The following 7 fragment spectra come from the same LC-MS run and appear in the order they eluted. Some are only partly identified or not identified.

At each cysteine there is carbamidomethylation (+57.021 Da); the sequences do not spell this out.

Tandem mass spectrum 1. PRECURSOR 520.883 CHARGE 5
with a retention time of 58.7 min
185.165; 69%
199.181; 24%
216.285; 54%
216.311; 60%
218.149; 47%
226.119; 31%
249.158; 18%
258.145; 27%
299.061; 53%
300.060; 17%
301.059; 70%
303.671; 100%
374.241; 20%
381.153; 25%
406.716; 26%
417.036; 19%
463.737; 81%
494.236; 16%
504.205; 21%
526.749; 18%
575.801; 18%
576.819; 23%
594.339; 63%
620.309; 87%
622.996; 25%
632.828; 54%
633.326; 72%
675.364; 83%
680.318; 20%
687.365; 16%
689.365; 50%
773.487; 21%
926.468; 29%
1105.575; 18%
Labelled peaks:
y_2: 218.149
y_4: 374.241
y_7: 675.364
y_8^2+: 406.716
y_10: 926.468
y_10^2+: 463.737
y_12^2+: 576.819
b_10^2+: 575.801
b_11^2+: 632.828
b_12^2+: 689.365
b_21-NH3^2+: 1105.575
a_2: 185.165
b_11^2+ isotope: 633.326
Hits: {"IVKDNQIHMANLAIIGGHSVN[+0.9840]GVAK": 0.85}

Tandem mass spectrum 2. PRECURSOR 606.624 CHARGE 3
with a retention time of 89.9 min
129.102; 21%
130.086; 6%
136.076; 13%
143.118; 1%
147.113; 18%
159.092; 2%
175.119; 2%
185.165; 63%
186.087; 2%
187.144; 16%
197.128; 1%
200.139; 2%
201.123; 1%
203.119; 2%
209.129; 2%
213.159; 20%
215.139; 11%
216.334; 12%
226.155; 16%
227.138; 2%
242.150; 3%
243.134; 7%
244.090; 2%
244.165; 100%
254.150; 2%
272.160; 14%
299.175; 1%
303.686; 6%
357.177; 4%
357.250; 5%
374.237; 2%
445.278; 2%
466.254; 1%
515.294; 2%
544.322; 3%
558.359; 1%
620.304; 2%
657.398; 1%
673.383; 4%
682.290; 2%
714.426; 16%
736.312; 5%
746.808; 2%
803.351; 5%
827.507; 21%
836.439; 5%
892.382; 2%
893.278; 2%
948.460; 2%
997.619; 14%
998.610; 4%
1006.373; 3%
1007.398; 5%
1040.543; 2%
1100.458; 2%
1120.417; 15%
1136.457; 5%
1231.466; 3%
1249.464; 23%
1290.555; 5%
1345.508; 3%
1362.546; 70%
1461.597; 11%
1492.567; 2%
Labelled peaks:
y_1: 147.113
y_2: 244.165
y_5: 620.304
y_8: 1007.398
y_9: 1136.457
y_11^2+: 682.290
y_12^2+: 746.808
y_13^2+: 803.351
b_2: 213.159
b_8: 948.460
y_1-H2O: 129.102
y_1-NH3: 130.086
y_2-H2O: 226.155
y_2-NH3: 227.138
a_2: 185.165
int. IE-CO: 215.139
int. IE: 243.134
int. EN: 244.090
int. IEN: 357.177
imm. Y: 136.076
Hits: {"LVIENLEDSYNFDPK and a sodium ion in place of a proton (+21.982 Da), position not fixed by the fragments": 0.90}

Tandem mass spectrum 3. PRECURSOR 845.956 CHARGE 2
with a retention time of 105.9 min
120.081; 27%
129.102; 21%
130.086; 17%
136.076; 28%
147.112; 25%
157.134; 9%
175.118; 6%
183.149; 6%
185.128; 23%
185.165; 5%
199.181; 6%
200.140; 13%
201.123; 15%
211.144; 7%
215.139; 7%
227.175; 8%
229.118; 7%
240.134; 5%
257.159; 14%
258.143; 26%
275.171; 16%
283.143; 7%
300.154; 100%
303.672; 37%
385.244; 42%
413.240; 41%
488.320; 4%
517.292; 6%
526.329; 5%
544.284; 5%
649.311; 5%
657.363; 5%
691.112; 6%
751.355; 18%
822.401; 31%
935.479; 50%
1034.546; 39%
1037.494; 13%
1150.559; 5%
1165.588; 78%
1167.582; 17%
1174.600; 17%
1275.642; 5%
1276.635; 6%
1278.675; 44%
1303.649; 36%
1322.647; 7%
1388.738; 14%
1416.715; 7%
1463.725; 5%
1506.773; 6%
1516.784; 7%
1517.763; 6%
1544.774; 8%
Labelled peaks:
y_1: 147.112
y_2: 275.171
y_4: 517.292
y_6: 751.355
y_7: 822.401
y_8: 935.479
y_9: 1034.546
y_10: 1165.588
y_11: 1278.675
y_13: 1506.773
b_2: 185.128
b_3: 300.154
b_4: 413.240
b_5: 526.329
b_6: 657.363
b_11: 1174.600
b_12: 1303.649
b_13: 1416.715
b_14: 1544.774
y_1-H2O: 129.102
y_1-NH3: 130.086
y_2-H2O: 257.159
y_2-NH3: 258.143
a_2: 157.134
a_4: 385.244
a_13: 1388.738
int. II-CO: 199.181
int. DI-CO: 201.123
int. II: 227.175
int. DI: 229.118
Hits: {"LADIIMVLAPDEIQK, carrying a sodium ion in place of a proton (+21.982 Da) at an undetermined site": 0.90}

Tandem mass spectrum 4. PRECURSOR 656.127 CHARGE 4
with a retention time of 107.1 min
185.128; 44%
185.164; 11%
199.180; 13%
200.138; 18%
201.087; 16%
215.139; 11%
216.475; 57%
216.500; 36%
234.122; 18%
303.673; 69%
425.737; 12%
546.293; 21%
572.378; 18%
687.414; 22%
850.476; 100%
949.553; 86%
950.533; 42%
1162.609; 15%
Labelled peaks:
y_5: 572.378
y_6: 687.414
y_7: 850.476
y_7^2+: 425.737
y_8: 949.553
b_2: 185.128
int. LT: 215.139
Hits: {"AIINLGSHPILLTDNVVYDIVGKR picked at isotope +1": 0.55}

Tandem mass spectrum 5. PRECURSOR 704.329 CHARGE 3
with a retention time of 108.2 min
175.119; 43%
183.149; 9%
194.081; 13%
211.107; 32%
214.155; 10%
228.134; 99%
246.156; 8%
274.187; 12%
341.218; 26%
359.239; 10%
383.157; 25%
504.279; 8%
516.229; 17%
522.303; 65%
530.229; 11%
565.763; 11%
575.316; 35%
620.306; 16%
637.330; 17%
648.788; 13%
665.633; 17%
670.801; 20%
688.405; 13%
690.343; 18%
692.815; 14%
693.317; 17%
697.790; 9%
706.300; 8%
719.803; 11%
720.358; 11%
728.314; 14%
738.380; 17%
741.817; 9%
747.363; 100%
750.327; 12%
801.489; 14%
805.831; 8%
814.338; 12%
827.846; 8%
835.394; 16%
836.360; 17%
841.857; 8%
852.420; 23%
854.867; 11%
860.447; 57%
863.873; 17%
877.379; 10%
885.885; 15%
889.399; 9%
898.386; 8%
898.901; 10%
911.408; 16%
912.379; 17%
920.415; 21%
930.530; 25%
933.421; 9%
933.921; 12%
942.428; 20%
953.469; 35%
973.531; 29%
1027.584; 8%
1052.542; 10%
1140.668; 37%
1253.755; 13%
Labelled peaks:
y_1: 175.119
y_2: 246.156
y_3: 359.239
y_4: 522.303
y_5: 637.330
y_6: 738.380
y_7: 852.420
y_8: 953.469
y_9: 1052.542
y_12^2+: 750.327
y_15^2+: 885.885
y_16^2+: 942.428
b_2: 228.134
b_3: 341.218
b_8: 912.379
y_5-NH3: 620.306
y_7-NH3: 835.394
y_12-NH3^2+: 741.817
y_15-NH3^2+: 877.379
y_16-H2O^2+: 933.421
y_16-NH3^2+: 933.921
b_2-NH3: 211.107
Hits: {"VQLVGDDFFVTNTDYLAR and a calcium ion in place of two protons (+37.947 Da), position not fixed by the fragments": 0.90}

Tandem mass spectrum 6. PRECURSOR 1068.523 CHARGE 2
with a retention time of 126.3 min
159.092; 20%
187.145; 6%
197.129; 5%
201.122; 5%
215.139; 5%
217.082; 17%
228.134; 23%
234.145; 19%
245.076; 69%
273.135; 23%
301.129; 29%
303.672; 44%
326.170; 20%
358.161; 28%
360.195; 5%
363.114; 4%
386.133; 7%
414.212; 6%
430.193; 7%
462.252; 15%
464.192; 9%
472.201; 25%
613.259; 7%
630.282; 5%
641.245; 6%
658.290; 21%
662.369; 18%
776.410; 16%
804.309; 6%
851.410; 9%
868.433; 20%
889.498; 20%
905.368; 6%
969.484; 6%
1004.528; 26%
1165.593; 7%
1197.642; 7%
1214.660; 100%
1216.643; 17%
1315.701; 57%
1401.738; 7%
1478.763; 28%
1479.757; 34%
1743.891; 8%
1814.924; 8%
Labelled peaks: -
Hits: not identified

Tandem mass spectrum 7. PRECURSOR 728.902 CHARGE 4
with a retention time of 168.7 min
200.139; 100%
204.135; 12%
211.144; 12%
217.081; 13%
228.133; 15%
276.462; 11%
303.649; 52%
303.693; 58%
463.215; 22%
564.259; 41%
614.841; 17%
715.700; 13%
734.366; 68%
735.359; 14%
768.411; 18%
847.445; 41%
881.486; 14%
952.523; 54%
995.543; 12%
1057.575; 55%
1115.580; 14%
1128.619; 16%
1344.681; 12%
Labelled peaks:
y_2: 204.135
y_5: 463.215
y_6: 564.259
y_8: 734.366
y_9: 847.445
y_11: 1057.575
y_12: 1128.619
y_14: 1344.681
b_2: 228.133
b_9: 995.543
a_2: 200.139
int. IP: 211.144
int. SE: 217.081
Hits: {"NIPVITEVELAYLISEAPIIGITGSN[+0.9840]GK": 0.85}

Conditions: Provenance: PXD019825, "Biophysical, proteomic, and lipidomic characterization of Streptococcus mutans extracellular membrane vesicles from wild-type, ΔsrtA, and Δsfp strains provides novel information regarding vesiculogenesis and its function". Taxon: Streptococcus mutans serotype C. Streptococcus mutans wild type and deletion mutants of sortase A and the 4'-phosphopantetheinyl transferase Sfp were compared. These runs are the proteomes of cytoplasmic membrane preparations from each strain. The design tests how the gene deletions change the membrane proteome. The sample: material: cytoplasmic membrane; medium: Terleckyj defined medium; genotype: wild type. Peptides were generated by digestion with trypsin. Mass spectrometer: Q Exactive HF.